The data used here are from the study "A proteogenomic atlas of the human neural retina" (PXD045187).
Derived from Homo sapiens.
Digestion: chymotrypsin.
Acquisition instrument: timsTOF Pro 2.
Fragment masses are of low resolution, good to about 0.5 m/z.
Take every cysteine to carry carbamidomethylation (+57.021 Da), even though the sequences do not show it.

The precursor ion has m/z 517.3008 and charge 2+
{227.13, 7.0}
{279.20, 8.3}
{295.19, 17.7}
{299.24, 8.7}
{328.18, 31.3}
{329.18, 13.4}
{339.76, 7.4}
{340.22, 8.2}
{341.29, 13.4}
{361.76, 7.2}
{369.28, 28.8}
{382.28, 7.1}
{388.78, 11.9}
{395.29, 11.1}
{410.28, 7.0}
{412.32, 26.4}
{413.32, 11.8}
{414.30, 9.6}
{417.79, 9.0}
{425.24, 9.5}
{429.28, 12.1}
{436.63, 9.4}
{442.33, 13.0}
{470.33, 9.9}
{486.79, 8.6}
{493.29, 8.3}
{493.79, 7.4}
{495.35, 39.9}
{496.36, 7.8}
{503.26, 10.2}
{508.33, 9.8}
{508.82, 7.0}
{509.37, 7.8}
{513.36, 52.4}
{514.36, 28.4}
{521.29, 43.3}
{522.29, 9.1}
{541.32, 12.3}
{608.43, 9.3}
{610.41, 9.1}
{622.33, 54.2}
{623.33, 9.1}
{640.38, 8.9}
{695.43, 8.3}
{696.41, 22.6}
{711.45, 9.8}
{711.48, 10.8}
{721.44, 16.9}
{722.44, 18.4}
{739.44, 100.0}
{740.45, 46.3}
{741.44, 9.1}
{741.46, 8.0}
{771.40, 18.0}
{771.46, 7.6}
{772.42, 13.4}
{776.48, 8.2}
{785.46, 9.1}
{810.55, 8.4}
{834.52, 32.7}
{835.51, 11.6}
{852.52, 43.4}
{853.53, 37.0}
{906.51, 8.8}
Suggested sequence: AKVLTPELY - very strong
PTMs: none | Elemental formula: C49H80N10O14 | Mass error: +1.4 ppm | Intensity explained: 52% | Backbone bonds with an ion: 7 of 8 | Species: Homo sapiens | Measured neutral mass: 1032.587 Da | Residues the ladder does not order: A1-K2
Ion assignments: 295.19 (y2); 299.24 (b3); 395.29 (b4-NH3); 412.32 (b4); 495.35 (b5-H2O); 503.26 (y4-H2O); 508.33 (parent-H2O++); 513.36 (b5); 521.29 (y4); 522.29 (y4 M+1); 610.41 (b6); 622.33 (y5); 623.33 (y5 M+1); 711.48 (a7); 721.44 (b7-H2O); 722.44 (b7-NH3); 739.44 (b7); 740.45 (b7 M+1); 834.52 (y7); 852.52 (b8)